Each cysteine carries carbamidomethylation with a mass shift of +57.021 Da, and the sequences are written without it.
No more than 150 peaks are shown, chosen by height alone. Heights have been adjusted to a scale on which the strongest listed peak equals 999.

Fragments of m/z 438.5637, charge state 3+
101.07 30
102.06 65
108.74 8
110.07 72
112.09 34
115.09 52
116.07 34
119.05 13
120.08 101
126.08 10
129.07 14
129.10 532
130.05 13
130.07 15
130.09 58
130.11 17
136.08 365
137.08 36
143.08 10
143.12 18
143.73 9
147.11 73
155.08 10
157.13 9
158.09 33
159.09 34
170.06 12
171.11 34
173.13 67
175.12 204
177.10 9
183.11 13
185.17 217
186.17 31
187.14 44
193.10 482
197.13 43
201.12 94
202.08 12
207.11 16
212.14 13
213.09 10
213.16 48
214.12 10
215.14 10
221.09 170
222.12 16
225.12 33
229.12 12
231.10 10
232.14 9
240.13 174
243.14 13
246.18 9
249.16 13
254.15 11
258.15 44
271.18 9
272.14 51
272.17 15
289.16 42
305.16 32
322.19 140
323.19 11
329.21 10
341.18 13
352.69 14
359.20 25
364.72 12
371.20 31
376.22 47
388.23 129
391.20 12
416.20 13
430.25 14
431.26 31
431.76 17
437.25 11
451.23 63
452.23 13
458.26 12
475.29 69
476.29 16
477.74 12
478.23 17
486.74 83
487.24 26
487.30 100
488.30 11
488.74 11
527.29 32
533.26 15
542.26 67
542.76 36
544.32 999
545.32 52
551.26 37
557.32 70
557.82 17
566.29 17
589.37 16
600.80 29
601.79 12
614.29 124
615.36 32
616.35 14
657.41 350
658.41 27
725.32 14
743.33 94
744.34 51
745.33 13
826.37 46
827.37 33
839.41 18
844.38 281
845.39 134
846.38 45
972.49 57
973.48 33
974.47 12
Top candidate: LVEKTEYEFR
Probability correct: 99%
Elemental formula: C60H92N14O19; Explained intensity: 35%; Cleavages seen: 9 of 9; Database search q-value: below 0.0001; Organism: Homo sapiens; Residues whose order the peaks leave open: none
Ion assignments:
m/z 175.12: y1
m/z 322.19: y2
m/z 451.23: y3
m/z 614.29: y4
m/z 743.33: y5
m/z 844.38: y6
m/z 972.49: y7
m/z 486.74: y7++
m/z 551.26: y8++
m/z 600.80: y9++
m/z 213.16: b2
m/z 158.09: y1-NH3
m/z 305.16: y2-NH3
m/z 725.32: y5-H2O
m/z 826.37: y6-H2O
m/z 477.74: y7-H2O++
m/z 478.23: y7-NH3++
m/z 542.26: y8-H2O++
m/z 185.17: a2
m/z 458.26: internal-VEKT
m/z 102.06: imm(E)
m/z 112.09: imm(R-NH3)
m/z 120.08: imm(F)
m/z 136.08: imm(Y)
m/z 137.08: imm(Y) iso1
m/z 186.17: a2 iso1
m/z 323.19: y2 iso1
m/z 487.24: y7++ iso1
m/z 542.76: y8-H2O++ iso1
m/z 744.34: y5 iso1
m/z 827.37: y6-H2O iso1
m/z 845.39: y6 iso1
m/z 846.38: y6 iso2
m/z 973.48: y7 iso1

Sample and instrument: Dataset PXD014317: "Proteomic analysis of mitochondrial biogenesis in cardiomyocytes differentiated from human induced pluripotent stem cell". Species in the dataset: Homo sapiens and Mus musculus. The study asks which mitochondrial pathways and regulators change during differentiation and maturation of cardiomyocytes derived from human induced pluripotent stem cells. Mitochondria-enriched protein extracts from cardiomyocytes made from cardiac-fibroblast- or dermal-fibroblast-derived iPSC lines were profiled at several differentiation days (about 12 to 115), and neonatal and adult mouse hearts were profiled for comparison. Proteolysis was carried out with trypsin. MS instrument: Q Exactive.